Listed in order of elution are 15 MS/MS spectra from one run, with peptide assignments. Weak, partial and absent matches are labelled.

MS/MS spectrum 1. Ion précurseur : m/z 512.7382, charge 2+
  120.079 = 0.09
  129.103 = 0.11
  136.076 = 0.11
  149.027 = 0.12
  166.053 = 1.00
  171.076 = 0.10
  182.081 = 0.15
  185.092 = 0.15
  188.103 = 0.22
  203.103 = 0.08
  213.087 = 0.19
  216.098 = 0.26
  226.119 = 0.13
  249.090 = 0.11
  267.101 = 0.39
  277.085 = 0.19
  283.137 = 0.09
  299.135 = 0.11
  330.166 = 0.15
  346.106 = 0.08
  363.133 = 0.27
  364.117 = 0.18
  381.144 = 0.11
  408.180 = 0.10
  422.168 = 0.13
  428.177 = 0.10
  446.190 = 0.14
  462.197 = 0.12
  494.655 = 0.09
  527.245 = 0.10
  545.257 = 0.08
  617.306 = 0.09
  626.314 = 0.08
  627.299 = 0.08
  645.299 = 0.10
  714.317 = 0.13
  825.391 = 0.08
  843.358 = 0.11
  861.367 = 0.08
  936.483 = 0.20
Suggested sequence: NTTEVVNTM[Oxidation] (99%)
Modifications: oxidation on M9; Molecular formula: C40H69N11O18S; Calculated mass: 1023.4543 Da; Protein: Tetraspanin-15 (TSPAN15, O95858); Protein's organism: Homo sapiens; Order not shown by the fragments: N1-T2, T3-E4
Annotated peaks:
- y1, 166.053
- y2, 267.101
- y3, 381.144
- b2, 216.098
- b4, 446.190
- b5, 545.257
- y2-CH4SO, 203.103
- y2-H2O, 249.090
- y3-H2O, 363.133
- y3-NH3, 364.117
- y4-H2O, 462.197
- b3-H2O, 299.135
- b4-H2O, 428.177
- b5-H2O, 527.245
- b6-H2O, 626.314
- b6-NH3, 627.299
- a2, 188.103
- internal-TEV, 330.166

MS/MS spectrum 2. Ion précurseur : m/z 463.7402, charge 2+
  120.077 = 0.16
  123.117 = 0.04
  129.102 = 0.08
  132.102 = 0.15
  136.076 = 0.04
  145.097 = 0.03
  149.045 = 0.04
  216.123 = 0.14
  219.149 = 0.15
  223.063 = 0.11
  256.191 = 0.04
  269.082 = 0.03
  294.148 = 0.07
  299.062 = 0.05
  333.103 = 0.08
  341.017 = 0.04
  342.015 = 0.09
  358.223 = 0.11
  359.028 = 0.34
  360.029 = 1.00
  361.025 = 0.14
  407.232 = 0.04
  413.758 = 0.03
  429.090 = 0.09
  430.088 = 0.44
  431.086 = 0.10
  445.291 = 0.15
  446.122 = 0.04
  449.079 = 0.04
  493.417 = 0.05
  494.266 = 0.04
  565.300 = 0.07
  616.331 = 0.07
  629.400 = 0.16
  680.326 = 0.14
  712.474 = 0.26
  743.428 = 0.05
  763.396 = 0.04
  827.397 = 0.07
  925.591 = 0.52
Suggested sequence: VFDASLKM[Oxidation] (90%)
Modifications: oxidation on M8; Molecular formula: C41H67N9O13S; Calculated mass: 925.4579 Da; Protein: Transmembrane protein 245 (TMEM245, Q9H330); Protein's organism: Homo sapiens; Order not shown by the fragments: K7-M8
Annotated peaks:
- y2, 294.148
- y3, 407.232
- y4, 494.266
- y5, 565.300
- y6, 680.326
- y7, 827.397
- y6-CH4SO, 616.331
- y7-CH4SO, 763.396
- a2, 219.149

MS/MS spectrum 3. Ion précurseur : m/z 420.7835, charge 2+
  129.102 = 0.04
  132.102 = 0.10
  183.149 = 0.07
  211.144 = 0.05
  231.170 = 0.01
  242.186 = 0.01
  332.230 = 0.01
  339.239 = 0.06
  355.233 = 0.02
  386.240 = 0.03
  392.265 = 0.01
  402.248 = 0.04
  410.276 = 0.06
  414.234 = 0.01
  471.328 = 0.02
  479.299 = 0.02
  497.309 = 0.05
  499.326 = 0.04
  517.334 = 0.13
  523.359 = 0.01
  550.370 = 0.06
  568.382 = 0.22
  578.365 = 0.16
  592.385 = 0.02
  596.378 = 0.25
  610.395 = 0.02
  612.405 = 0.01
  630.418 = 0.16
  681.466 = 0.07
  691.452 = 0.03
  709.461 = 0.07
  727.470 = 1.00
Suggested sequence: IPLKASVL (85%); alternatively LPKGTIVL (10%)
Modifications: none; Molecular formula: C40H73N9O10; Calculated mass: 839.5480 Da; Protein: Dedicator of cytokinesis protein 2 (DOCK2, Q92608); Protein's organism: Homo sapiens; Order not shown by the fragments: K4-A5
Annotated peaks, taking the likeliest candidate:
- y1, 132.102
- y2, 231.170
- y5, 517.334
- y6, 630.418
- y7, 727.470
- b2, 211.144
- b5, 523.359
- b6, 610.395
- b7, 709.461
- b7 2+, 355.233
- y5-H2O, 499.326
- y6-H2O, 612.405
- b6-H2O, 592.385
- b7-H2O, 691.452
- a2, 183.149
- a7, 681.466
- internal-LK, 242.186
- internal-PLK, 339.239
- internal-KASV, 386.240
- internal-PLKA, 410.276
- internal-PLKAS, 497.309
- internal-PLKASV, 596.378

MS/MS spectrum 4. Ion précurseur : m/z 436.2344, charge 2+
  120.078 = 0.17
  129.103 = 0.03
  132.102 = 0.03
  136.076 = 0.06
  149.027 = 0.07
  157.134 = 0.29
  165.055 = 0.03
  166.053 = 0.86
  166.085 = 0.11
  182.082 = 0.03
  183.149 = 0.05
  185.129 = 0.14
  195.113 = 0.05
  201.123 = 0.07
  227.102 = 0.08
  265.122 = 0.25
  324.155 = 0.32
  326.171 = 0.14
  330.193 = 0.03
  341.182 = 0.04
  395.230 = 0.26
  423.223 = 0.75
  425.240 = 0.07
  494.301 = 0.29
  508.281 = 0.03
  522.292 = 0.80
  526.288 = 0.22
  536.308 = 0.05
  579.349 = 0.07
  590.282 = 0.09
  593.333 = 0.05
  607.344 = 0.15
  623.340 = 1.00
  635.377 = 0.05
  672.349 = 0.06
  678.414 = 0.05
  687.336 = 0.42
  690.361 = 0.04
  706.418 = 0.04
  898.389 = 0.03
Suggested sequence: LAPPEVVM[Oxidation] (90%)
Modifications: oxidation on M8; Molecular formula: C39H66N8O12S; Calculated mass: 870.4521 Da; Protein: GTP-binding nuclear protein Ran (RAN, P62826); Protein's organism: Homo sapiens; Order not shown by the fragments: L1-A2, P4-E5
Annotated peaks:
- y1, 166.053
- y2, 265.122
- y5, 590.282
- y6, 687.336
- b2, 185.129
- b5, 508.281
- b6, 607.344
- b7, 706.418
- y2-CH4SO, 201.123
- y5-CH4SO, 526.288
- y6-CH4SO, 623.340
- a2, 157.134
- a6, 579.349
- a7, 678.414
- internal-PPE, 324.155
- internal-PEV, 326.171
- internal-PPEV, 423.223
- internal-PEVV, 425.240
- internal-PPEVV, 522.292

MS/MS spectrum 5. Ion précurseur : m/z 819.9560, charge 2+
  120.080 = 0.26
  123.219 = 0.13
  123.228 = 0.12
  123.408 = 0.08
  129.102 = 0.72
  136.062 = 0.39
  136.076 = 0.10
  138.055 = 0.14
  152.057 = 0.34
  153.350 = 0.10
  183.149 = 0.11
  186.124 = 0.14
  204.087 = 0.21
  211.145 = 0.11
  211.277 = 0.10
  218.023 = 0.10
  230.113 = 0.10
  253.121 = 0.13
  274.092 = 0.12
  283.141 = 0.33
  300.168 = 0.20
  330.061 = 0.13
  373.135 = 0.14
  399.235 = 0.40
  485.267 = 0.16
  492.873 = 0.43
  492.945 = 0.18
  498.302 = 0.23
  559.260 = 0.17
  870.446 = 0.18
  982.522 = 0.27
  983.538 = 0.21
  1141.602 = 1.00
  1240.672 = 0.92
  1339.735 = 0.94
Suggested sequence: unknown

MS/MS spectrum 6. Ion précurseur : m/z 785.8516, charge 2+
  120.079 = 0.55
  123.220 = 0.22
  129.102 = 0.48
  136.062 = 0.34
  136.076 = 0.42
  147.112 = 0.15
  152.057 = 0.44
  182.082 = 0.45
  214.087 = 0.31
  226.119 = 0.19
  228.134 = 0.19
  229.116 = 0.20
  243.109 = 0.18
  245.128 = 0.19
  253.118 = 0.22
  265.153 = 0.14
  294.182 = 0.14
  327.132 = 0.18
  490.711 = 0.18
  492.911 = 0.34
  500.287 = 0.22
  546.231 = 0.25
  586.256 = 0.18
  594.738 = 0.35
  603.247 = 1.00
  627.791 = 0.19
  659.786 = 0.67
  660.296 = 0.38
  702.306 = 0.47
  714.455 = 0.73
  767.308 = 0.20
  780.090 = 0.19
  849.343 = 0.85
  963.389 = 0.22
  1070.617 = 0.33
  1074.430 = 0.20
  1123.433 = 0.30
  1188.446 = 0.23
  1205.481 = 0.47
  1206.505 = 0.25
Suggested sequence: FPNDEVM[Oxidation]NQNLAY (98%)
Modifications: oxidation on M7; Molecular formula: C68H99N17O24S; Calculated mass: 1569.6770 Da; Protein: Prolyl 3-hydroxylase 1 (P3H1, Q32P28); Protein's organism: Homo sapiens; Order not shown by the fragments: F1-P2, N3-E5, Q9-N10
Annotated peaks:
- y1, 182.082
- y2, 253.118
- b2, 245.128
- b5, 603.247
- b6, 702.306
- b7, 849.343
- b8, 963.389
- b10, 1205.481
- b9-NH3, 1074.430
- b10-NH3, 1188.446
- internal-PND, 327.132
- imm F, 120.079
- imm Y, 136.076

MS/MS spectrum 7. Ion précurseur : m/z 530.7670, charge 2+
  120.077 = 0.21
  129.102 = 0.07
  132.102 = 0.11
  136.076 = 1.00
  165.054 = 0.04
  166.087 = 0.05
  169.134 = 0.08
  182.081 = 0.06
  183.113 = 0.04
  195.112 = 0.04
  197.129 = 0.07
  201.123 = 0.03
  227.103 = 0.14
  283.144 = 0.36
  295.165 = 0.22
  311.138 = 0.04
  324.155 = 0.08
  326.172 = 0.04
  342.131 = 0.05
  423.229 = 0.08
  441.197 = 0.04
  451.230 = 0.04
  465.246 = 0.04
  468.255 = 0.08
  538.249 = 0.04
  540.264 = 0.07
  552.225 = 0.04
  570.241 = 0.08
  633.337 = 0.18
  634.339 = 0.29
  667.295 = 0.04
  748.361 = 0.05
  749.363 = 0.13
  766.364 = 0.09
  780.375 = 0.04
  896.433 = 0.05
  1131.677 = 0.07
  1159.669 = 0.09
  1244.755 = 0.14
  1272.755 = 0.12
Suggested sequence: EVDPEPVYI (90%)
Modifications: none; Molecular formula: C49H73N9O17; Calculated mass: 1059.5124 Da; Protein: MAX gene-associated protein (MGA, Q8IWI9); Protein's organism: Homo sapiens; Order not shown by the fragments: E1-P4
Annotated peaks:
- y1, 132.102
- y2, 295.165
- b4, 441.197
- b5, 570.241
- b6, 667.295
- b7, 766.364
- a2, 201.123
- internal-PEP, 324.155
- internal-EPV, 326.172
- internal-DPE, 342.131
- imm Y, 136.076

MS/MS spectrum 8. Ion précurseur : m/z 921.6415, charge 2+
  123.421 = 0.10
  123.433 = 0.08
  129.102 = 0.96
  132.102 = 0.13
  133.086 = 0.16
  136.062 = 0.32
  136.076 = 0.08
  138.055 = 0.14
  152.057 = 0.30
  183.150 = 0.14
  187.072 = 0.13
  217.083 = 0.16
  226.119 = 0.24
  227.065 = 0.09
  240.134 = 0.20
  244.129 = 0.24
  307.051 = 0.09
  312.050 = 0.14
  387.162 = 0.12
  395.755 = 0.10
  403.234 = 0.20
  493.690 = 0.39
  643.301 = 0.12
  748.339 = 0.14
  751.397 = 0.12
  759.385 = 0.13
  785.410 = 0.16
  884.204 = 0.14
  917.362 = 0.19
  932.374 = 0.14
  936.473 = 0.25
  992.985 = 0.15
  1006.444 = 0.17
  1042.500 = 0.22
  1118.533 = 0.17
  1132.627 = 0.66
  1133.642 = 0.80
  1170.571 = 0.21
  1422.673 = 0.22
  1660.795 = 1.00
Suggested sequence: none found

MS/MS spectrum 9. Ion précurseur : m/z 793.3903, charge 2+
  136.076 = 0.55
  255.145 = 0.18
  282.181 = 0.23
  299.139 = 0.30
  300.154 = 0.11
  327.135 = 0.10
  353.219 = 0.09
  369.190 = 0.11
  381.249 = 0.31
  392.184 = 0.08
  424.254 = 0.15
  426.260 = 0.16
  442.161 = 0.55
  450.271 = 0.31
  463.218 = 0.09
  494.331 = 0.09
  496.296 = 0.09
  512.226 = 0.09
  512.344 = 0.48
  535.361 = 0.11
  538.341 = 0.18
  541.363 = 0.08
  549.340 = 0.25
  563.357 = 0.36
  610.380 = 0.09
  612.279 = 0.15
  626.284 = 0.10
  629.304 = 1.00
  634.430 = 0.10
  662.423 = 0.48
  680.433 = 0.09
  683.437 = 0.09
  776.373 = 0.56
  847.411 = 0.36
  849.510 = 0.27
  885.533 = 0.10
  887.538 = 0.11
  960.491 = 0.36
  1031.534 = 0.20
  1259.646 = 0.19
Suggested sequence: YYDLALAFPYNHV (99%)
Modifications: none; Molecular formula: C78H104N16O20; Calculated mass: 1584.7613 Da; Protein: F-box/WD repeat-containing protein 8 (FBXW8, Q8N3Y1); Protein's organism: Homo sapiens; Order not shown by the fragments: P9-Y10, H12-V13
Annotated peaks:
- y2, 255.145
- y3, 369.190
- y5, 629.304
- y6, 776.373
- y7, 847.411
- y8, 960.491
- y9, 1031.534
- y11, 1259.646
- b2, 327.135
- b3, 442.161
- b5, 626.284
- y5-NH3, 612.279
- a2, 299.139
- internal-DLA, 300.154
- internal-YDL, 392.184
- internal-YDLA, 463.218
- internal-PYNH, 512.226
- imm Y, 136.076

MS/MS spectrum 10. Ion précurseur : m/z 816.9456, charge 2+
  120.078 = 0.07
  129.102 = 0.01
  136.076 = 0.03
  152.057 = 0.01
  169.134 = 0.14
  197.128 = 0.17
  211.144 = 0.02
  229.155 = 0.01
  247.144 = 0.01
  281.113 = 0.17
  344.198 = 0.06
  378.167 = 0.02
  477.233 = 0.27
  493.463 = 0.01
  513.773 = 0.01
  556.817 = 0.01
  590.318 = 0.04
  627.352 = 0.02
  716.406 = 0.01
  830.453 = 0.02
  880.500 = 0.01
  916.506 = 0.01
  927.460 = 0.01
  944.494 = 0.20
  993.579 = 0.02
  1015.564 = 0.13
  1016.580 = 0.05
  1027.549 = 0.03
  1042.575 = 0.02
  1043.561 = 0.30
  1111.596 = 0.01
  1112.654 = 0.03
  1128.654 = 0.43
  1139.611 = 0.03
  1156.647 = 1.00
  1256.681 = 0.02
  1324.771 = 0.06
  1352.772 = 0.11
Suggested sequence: YPRISVNNVLPVFD (98%)
Modifications: none; Molecular formula: C76H117N19O21; Calculated mass: 1631.8671 Da; Protein: Cathepsin D (CTSD, P07339); Protein's organism: Homo sapiens; Order not shown by the fragments: Y1-V6, F13-D14
Annotated peaks:
- y2, 281.113
- y4, 477.233
- y5, 590.318
- b6, 716.406
- b7, 830.453
- b8, 944.494
- b9, 1043.561
- b10, 1156.647
- b11 2+, 627.352
- b12, 1352.772
- b8-NH3, 927.460
- b9-NH3 2+, 513.773
- b10-NH3, 1139.611
- a9, 1015.564
- a10, 1128.654
- a12, 1324.771
- internal-PV-CO, 169.134
- internal-PV, 197.128
- internal-LP, 211.144
- internal-VF, 247.144
- internal-PVF, 344.198
- imm Y, 136.076

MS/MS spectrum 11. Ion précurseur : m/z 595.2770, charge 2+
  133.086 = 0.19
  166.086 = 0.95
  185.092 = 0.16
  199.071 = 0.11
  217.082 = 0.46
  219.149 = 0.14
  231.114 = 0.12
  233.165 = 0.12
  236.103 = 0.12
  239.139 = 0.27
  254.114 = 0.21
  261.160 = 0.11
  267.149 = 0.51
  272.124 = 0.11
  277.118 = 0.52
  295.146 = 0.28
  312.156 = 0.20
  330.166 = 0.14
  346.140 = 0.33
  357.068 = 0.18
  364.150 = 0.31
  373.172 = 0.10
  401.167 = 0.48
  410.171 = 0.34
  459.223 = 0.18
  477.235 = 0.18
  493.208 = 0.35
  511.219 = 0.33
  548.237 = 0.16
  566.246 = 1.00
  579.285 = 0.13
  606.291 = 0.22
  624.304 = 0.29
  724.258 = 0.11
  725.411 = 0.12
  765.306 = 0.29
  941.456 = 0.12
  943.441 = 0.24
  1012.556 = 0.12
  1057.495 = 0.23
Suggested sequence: FFDTLPSSEF (95%)
Modifications: none; Molecular formula: C57H76N10O18; Calculated mass: 1188.5339 Da; Protein: NTF2-related export protein 2 (NXT2, Q9NPJ8); Protein's organism: Homo sapiens; Order not shown by the fragments: P6-E9
Annotated peaks:
- y1, 166.086
- y5, 566.246
- b2, 295.146
- b3, 410.171
- b4, 511.219
- b5, 624.304
- y2-H2O, 277.118
- y3-H2O, 364.150
- y5-H2O, 548.237
- b4-H2O, 493.208
- b5-H2O, 606.291
- a2, 267.149
- internal-PS, 185.092
- internal-DT-H2O, 199.071
- internal-DT, 217.082
- internal-PSS-H2O, 254.114
- internal-PSS, 272.124
- internal-DTL-H2O, 312.156
- internal-DTL, 330.166
- internal-PSSE, 401.167
- internal-FDTL, 477.235

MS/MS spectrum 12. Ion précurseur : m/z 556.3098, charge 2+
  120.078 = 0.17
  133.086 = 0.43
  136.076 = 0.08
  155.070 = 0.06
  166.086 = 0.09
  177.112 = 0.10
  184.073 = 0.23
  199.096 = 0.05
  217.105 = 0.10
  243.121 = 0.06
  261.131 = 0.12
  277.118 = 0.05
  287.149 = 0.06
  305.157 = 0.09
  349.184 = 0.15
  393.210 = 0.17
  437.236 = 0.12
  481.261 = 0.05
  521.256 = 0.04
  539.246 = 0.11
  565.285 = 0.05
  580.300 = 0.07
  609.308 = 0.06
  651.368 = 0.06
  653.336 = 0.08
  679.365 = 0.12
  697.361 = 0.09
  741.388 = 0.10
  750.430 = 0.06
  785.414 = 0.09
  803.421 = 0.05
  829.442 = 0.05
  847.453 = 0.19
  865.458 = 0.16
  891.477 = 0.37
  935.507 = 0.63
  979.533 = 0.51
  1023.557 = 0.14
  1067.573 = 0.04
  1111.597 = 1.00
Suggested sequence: VFDVIIRCF (80%); alternatively something else (20%)
Annotated peaks:
- y1, 166.086
- y5, 651.368
- y6, 750.430
- y7, 865.458
- y4-NH3, 521.256
- y4-NH3 2+, 261.131
- y7-H2O, 847.453
- precursor, 1111.597
- imm F, 120.078

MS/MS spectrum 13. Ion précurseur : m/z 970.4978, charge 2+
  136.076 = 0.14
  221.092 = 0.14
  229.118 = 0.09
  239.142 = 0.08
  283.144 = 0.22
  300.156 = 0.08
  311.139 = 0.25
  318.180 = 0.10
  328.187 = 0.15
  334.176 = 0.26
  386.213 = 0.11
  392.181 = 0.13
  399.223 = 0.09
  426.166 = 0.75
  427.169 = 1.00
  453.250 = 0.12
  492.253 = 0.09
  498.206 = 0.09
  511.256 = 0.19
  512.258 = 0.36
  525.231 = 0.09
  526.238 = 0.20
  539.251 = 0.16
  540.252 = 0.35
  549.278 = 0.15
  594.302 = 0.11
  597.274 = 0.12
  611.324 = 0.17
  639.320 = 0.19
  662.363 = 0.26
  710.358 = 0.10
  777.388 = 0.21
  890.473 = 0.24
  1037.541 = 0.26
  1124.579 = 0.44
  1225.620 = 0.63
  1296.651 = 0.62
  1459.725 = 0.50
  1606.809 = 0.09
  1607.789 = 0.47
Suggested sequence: YGIFYATSFLDLYRNP (90%)
Modifications: none; Molecular formula: C94H130N20O25; Calculated mass: 1938.9516 Da; Protein: Sortilin-related receptor (SORL1, Q92673); Protein's organism: Homo sapiens; Order not shown by the fragments: Y1-G2, R14-P16
Annotated peaks:
- y3, 386.213
- y4, 549.278
- y5, 662.363
- y6, 777.388
- y7, 890.473
- y8, 1037.541
- y9, 1124.579
- y10, 1225.620
- y11, 1296.651
- y12, 1459.725
- b2, 221.092
- b3, 334.176
- internal-LD, 229.118
- internal-FY-CO, 283.144
- internal-FY, 311.139
- internal-GIF, 318.180
- internal-DLY, 392.181
- imm Y, 136.076

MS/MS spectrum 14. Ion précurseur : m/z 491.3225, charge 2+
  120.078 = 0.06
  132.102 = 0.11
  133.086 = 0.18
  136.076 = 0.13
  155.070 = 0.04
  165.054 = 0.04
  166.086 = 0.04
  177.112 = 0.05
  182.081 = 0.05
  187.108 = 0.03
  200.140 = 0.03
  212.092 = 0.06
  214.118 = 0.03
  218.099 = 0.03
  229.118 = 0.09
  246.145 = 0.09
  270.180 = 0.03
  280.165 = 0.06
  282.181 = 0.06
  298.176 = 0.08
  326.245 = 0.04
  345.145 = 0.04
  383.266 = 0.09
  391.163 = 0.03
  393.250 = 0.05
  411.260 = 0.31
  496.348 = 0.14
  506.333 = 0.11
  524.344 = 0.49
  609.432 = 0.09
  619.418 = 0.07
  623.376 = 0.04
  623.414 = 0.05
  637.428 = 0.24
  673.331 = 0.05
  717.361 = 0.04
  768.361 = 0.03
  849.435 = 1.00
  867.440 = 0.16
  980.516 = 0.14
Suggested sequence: LPTVIIVNL (80%); alternatively PTVIIVNLL (5%); alternatively VPTLLVNLL (5%)
Annotated peaks, taking the likeliest candidate:
- y1, 132.102
- y2, 246.145
- b4, 411.260
- b5, 524.344
- b6, 637.428
- y2-NH3, 229.118
- b4-H2O, 393.250
- b5-H2O, 506.333
- b6-H2O, 619.418
- a4, 383.266
- a5, 496.348
- a6, 609.432
- internal-PTV-H2O, 280.165
- internal-PTV, 298.176
- internal-VII, 326.245
- internal-PTVIIV, 623.414

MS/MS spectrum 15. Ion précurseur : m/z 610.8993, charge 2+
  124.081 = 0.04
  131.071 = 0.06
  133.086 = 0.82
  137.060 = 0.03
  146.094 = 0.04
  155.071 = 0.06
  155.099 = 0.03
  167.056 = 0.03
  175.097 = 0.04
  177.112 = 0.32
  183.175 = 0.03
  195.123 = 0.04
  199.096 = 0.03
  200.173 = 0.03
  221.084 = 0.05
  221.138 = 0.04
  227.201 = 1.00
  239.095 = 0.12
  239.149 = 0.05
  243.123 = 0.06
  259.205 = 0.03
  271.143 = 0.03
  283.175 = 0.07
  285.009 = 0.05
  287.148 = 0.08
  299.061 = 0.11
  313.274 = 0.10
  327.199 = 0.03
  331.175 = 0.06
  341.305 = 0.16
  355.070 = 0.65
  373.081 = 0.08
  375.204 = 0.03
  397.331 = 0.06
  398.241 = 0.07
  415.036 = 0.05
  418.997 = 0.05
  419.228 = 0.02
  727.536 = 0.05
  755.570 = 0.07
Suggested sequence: unknown

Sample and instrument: This one is from Homo sapiens. Protease treatment was omitted before the peptides were measured. Acquisition was done on Q Exactive.